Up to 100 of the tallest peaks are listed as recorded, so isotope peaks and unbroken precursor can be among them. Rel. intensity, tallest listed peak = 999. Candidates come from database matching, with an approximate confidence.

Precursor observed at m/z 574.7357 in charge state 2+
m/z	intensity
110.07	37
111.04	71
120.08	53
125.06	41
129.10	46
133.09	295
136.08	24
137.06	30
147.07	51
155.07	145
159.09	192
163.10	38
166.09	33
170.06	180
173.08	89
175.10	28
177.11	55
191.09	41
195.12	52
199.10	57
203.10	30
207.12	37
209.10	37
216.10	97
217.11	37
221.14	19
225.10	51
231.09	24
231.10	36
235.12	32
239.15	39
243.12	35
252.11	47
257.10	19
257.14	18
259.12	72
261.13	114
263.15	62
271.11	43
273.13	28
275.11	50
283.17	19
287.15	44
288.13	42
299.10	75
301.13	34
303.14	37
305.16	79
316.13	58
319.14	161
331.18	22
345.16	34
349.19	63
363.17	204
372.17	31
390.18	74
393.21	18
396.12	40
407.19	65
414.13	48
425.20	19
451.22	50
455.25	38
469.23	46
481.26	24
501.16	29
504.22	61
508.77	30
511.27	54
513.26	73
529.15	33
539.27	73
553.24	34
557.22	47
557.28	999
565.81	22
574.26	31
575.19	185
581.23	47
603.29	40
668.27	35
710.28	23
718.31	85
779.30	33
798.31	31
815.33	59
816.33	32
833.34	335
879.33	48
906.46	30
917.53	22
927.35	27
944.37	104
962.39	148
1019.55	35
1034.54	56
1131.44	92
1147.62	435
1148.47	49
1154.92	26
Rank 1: WEDDVNHSF (very high)
PTMs: none | Explained intensity: 20% | Backbone bonds with an ion: 7 of 8 | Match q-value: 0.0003 | Source protein: Anillin (ANLN, Q9NQW6) | Residues: 212-220 | Protein's organism: Homo sapiens | Observed mass: 1147.457 Da | Order taken from the database: H7-S8
Fragment annotation:
  110.07 imm(H)
  120.08 imm(F)
  159.09 imm(W)
  166.09 y1
  288.13 a2
  316.13 b2
  372.17 y3-H2O
  390.18 y3
  504.22 y4
  603.29 y5
  718.31 y6
  815.33 y7-H2O
  833.34 y7
  879.33 b7-NH3
  944.37 y8-H2O
  962.39 y8
  1148.47 prec

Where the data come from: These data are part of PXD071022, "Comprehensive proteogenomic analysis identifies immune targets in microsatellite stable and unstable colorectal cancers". The sample was sourced from Homo sapiens. Experimental condition: material: primary tumor tissue (colon); clinical group: colorectal adenocarcinoma; extract: HLA class I peptides (W6/32 immunoprecipitation). Enzyme: none (no digestion step). These spectra were measured on Orbitrap Ascend.